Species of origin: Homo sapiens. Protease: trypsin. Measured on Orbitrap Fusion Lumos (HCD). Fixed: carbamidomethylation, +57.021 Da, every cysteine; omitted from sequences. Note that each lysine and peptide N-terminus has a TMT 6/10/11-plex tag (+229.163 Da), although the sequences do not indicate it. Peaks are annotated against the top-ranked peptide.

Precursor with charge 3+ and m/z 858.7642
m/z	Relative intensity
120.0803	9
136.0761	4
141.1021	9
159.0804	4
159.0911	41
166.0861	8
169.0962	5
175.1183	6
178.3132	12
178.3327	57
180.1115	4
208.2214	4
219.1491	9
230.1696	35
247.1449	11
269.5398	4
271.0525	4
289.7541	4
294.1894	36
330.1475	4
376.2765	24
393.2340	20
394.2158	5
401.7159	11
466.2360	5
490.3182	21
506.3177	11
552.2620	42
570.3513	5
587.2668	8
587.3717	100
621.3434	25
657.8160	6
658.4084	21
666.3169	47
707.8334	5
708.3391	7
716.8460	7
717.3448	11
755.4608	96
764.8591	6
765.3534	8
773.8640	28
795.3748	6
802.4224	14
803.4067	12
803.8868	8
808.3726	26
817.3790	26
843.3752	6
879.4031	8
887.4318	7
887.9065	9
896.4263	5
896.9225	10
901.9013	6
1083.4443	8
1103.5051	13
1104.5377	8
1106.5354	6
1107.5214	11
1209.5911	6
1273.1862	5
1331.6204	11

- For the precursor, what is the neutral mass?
  2573.271 Da; that is (m/z − 1.00728) times 3.

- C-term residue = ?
  Lysine, K.

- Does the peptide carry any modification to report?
  No.

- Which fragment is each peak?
  141.1021: internal PA-CO, 159.0911: immonium W, 169.0962: internal PA, 230.1696: cleaved tag, 294.1894: y3++, 376.2765: y1+, 401.7159: b5++, 466.2360: b6++, 490.3182: y2+, 552.2620: b8++, 587.3717: y3+, 658.4084: y4+, 666.3169: b10++, 707.8334: b11-H2O++, 708.3391: b11-H2O++ isotope, 716.8460: b11++, 717.3448: b11++ isotope, 755.4608: y5+, 764.8591: b12-H2O++, 765.3534: b12-NH3++, 773.8640: b12++, 802.4224: b5+, 808.3726: b13-H2O++, 817.3790: b13++, 901.9013: b14-NH3++, 1331.6204: b10+

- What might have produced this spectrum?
  TRAEDEGDLDTNSWPAPNK - 99%